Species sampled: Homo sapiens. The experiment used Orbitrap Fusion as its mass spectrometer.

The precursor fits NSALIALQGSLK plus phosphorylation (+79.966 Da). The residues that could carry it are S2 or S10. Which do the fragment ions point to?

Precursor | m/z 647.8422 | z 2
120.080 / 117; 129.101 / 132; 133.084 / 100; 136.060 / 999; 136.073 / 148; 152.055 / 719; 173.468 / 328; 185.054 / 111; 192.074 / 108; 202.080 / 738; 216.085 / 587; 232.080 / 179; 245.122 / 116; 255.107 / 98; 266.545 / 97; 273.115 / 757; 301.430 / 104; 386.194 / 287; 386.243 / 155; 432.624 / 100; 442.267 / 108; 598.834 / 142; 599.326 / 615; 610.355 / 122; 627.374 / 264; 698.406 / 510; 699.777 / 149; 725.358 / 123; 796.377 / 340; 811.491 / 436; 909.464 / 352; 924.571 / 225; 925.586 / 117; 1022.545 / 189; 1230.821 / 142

Ion evidence (b2 at 202.080, b3 at 273.115 and y8 at 909.464) fits S10, not S2. Modification site S10, peptide NSALIALQGS(+79.97)LK.

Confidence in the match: confident, 99%
Matched peaks: y1-H2O at 129.101; b2-NH3 at 185.054; b2 at 202.080; a3 at 245.122; b3-H2O at 255.107; b3 at 273.115; b4 at 386.194; y4-H3PO4 at 386.243; parent-H3PO4²⁺ at 598.834; y6-H3PO4 at 627.374; y7-H3PO4 at 698.406; y6 at 725.358; y7 at 796.377; y8-H3PO4 at 811.491; y8 at 909.464; y9-H3PO4 at 924.571; y9-H3PO4+i at 925.586; y9 at 1022.545